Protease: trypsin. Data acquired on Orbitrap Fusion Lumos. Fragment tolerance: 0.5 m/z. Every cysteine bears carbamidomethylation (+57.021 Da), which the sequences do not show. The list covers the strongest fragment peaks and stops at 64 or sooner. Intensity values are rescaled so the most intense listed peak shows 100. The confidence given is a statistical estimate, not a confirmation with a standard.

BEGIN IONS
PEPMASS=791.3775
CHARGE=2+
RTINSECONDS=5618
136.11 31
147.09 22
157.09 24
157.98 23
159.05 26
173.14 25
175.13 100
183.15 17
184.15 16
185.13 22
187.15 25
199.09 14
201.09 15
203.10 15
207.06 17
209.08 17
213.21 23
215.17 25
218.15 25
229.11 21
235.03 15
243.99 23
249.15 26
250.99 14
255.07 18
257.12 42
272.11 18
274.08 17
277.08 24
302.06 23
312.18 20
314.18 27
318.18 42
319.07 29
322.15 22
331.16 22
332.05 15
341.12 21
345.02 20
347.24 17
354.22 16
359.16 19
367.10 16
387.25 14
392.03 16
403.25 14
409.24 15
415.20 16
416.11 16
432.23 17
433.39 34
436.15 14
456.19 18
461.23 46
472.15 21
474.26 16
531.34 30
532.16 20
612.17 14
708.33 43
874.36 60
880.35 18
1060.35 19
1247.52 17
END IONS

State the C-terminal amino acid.
Arginine, R.

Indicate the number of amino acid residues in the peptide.
A total of 13 residues.

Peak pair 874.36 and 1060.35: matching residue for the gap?
The peaks are 185.99 apart, matching tryptophan (W) with residue mass 186.08.

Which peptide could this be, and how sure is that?
MAERDVGDWLYAR
Conf.: 99%

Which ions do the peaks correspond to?
136.11: imm Y | 157.09: y1-H2O+ | 159.05: imm W | 175.13: y1+ or a2+ | 185.13: b2-H2O+ | 203.10: b2+ | 229.11: y2-NH3+ | 314.18: b3-H2O+ | 409.24: y3+ | 708.33: y5+ | 874.36: b8+ | 880.35: y7+ | 1060.35: b9+

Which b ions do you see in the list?
b2, b8 and b9.

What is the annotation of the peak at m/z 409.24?
The peak at m/z 409.24 comes from y3+, that is, the last 3 residues (YAR), charge 1+.

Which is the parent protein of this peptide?
Exoribonuclease 2 (rnb, Q8X7D6), residues 540 to 552.